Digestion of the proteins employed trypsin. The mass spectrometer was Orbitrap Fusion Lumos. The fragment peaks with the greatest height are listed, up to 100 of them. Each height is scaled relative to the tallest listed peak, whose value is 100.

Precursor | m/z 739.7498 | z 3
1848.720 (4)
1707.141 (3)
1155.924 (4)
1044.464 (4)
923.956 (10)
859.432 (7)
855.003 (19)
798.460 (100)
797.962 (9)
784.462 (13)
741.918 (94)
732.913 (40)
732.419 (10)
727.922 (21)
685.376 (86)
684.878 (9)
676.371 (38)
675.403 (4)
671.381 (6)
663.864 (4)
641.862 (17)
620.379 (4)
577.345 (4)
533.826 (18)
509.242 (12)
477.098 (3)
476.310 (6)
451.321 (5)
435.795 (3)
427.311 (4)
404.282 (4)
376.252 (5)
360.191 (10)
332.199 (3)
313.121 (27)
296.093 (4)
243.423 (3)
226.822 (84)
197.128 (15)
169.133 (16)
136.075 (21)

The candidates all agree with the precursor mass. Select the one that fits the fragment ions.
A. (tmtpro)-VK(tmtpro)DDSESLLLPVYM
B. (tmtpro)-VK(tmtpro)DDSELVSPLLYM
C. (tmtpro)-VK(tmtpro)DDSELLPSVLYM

Answer: A

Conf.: 0.99
Assignments:
immonium Y	136.075
PV-CO internal	169.133
PV internal	197.128
y2+	313.121
PVY internal	360.191
b1+	404.282
b3++	476.310
y4+	509.242
b4++	533.826
b6++	641.862
b7-H2O++	676.371
b7++	685.376
b8-H2O++	732.913
b8++	741.918
b9++	798.460
b10++	855.003